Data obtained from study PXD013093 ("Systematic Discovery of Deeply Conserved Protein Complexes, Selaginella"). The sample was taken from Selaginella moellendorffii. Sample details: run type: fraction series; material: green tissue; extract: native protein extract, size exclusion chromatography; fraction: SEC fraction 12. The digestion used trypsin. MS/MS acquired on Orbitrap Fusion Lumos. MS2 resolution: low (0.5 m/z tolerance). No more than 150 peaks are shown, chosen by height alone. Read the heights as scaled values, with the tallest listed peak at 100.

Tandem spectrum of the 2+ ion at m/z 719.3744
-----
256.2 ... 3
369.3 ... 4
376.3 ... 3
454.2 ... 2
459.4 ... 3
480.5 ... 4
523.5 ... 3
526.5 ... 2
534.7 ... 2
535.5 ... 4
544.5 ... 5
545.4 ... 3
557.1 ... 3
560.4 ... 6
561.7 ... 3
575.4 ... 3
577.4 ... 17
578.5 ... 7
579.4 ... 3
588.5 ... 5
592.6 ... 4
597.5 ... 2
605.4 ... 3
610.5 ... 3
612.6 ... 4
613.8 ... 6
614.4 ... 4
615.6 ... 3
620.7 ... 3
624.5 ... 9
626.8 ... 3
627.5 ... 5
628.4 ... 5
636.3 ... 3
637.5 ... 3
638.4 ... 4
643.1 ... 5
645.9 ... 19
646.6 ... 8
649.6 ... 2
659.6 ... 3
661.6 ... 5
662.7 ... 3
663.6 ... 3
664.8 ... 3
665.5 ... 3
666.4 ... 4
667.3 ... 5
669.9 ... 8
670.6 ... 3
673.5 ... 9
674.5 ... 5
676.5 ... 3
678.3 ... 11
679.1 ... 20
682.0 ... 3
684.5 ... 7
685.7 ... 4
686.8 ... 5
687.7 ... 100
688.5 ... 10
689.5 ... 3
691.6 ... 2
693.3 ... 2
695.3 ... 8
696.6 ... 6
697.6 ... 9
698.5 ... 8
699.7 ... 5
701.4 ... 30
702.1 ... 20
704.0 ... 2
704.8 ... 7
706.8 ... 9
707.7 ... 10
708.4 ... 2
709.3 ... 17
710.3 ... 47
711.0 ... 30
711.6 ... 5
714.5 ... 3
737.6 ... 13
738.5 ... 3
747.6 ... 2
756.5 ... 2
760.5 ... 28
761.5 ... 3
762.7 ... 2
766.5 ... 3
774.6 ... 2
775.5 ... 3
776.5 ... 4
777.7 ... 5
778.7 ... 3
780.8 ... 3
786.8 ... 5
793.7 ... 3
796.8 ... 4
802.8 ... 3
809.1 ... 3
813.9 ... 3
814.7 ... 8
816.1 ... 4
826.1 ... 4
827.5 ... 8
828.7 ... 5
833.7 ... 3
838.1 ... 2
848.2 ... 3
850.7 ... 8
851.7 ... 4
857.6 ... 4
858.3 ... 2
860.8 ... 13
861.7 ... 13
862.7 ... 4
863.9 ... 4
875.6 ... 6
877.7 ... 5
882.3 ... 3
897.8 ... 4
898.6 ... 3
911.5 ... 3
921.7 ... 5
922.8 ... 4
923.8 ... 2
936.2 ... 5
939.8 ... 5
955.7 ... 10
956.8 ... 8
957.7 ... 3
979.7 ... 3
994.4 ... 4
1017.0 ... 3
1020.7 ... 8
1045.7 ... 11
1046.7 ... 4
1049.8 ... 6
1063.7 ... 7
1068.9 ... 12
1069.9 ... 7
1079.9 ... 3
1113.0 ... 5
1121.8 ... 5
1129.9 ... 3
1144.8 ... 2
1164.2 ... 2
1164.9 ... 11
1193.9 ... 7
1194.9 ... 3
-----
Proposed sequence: FPGSQAILTTQM(ox)K (0.99)
Modified residues: oxidation on M12
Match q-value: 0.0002
Annotated peaks: 523.5 [y4], 624.5 [y5 +T], 737.6 [y6 +L], 850.7 [y7 +I], 921.7 [y8 +A], 1049.8 [y9 +Q], 1193.9 [y11 +GS], 701.4 [b7], 814.7 [b8 +L], 1144.8 [b11 +TTQ], 673.5 [a7], 710.3 [precursor-H2O²⁺], 738.5 [y6+i], 851.7 [y7+i], 1194.9 [y11+i]